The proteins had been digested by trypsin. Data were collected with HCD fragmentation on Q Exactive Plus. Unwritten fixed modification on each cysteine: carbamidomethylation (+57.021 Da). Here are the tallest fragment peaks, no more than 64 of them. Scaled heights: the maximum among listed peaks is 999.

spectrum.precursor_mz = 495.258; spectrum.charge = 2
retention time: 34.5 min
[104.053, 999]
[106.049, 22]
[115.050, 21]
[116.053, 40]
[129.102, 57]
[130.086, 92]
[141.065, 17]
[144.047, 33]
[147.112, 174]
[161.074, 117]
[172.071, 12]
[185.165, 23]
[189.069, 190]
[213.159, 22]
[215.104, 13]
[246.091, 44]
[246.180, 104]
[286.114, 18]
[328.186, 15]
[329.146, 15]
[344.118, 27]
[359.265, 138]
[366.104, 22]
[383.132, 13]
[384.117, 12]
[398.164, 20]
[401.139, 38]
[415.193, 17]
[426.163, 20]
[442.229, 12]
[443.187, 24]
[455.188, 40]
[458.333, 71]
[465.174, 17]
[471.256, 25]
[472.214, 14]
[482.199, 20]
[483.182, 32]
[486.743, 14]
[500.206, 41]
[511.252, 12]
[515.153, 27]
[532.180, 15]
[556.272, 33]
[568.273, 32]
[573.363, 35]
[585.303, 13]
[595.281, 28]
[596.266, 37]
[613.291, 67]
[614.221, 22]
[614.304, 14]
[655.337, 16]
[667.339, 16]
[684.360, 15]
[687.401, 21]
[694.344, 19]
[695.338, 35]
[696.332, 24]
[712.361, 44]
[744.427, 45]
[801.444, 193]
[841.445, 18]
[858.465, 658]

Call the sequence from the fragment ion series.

Precursor m/z 495.258, charge 2+, neutral mass 988.501 Da.

y ladder, starting at 19.018 for water plus a proton, read from the C-terminus:
y1 147.112: +128.094 = K
y2 246.180: +99.068 = V
y3 359.265: +113.085 = L/I
y4 458.333: +99.068 = V
y5 573.363: +115.030 = D
y6 687.401: +114.038 = N
y7 744.427: +57.026 = G
y8 801.444: +57.017 = G
y9 858.465: +57.021 = G
The last y ion falls 131.04 short of MH+, which corresponds to M

b series from the N-terminal end, starting value H+ (1.007):
b2 189.069: +188.062 = a gap that may be G + M, or S + T (this step gives no order)
b3 246.091: +57.022 = G
b? 532.180: +286.089 = a gap, left open

The matched sequence, MGGGNDVLVK, has a theoretical mass of 988.501 Da. The steps do not tell L from I, so the letters chosen there are not shown by the ladders.

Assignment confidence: 99%
What each peak is: 147.112 y1, 246.180 y2, 359.265 y3, 458.333 y4, 573.363 y5, 687.401 y6, 744.427 y7, 801.444 y8, 858.465 y9, 189.069 b2, 246.091 b3, 532.180 b6, 129.102 y1-H2O, 130.086 y1-NH3, 841.445 y9-NH3, 515.153 b6-NH3, 614.221 b7-NH3, 161.074 a2, 486.743 precursor-NH3++, 115.050 int. GG, 172.071 int. GN, 185.165 int. VL-CO, 213.159 int. VL, 215.104 int. DV, 286.114 int. GGGN, 328.186 int. DVL, 329.146 int. NDV, 344.118 int. GGND, 442.229 int. NDVL, 104.053 imm. M